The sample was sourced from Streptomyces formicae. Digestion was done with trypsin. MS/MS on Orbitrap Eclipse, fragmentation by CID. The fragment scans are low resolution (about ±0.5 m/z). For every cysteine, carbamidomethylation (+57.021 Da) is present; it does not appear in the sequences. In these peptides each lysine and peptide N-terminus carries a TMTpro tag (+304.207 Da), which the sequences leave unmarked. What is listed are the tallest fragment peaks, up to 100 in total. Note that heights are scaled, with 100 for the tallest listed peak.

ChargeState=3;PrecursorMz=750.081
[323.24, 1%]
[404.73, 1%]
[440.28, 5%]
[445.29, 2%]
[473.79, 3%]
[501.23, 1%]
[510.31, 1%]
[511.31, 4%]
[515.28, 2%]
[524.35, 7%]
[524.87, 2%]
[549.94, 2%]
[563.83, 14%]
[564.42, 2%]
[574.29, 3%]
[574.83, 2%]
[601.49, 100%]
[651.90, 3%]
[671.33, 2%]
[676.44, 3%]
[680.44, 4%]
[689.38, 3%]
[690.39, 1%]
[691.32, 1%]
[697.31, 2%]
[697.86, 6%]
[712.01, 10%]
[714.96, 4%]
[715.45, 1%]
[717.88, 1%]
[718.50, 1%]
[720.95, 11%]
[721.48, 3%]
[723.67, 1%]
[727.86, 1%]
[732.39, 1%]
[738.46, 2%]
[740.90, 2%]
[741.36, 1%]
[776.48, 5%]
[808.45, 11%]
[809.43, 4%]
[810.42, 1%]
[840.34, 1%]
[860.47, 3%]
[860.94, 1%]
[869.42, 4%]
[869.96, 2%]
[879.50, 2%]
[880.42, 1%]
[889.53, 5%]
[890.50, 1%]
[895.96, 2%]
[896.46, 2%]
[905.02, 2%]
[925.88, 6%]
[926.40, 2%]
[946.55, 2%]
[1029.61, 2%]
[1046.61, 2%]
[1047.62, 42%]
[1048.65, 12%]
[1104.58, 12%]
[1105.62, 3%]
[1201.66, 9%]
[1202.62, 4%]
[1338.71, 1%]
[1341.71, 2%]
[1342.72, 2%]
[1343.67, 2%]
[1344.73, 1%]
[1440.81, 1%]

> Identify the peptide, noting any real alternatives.
- ITEQIGTPPQAPAEAPAPR (near certain)

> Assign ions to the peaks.
* 511.31 = y5
* 808.45 = y8
* 879.50 = y9
* 1104.58 = y11
* 1201.66 = y12
* 601.49 = y12^2
* 651.90 = y13^2
* 680.44 = y14^2
* 776.48 = b4
* 889.53 = b5
* 445.29 = b5^2
* 473.79 = b6^2
* 1047.62 = b7
* 524.35 = b7^2
* 1440.81 = b11
* 720.95 = b11^2
* 869.42 = b14^2
* 1029.61 = b7-H2O
* 563.83 = b8-H2O^2
* 676.44 = b10-H2O^2
* 712.01 = b11-H2O^2
* 860.47 = b14-H2O^2
* 809.43 = y8 iso1
* 880.42 = y9 iso1
* 890.50 = b5 iso1
* 1048.65 = b7 iso1
* 1105.62 = y11 iso1
* 1202.62 = y12 iso1

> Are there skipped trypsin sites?
No missed sites.

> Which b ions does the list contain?
b4, b5, b6, b7, b11 and b14.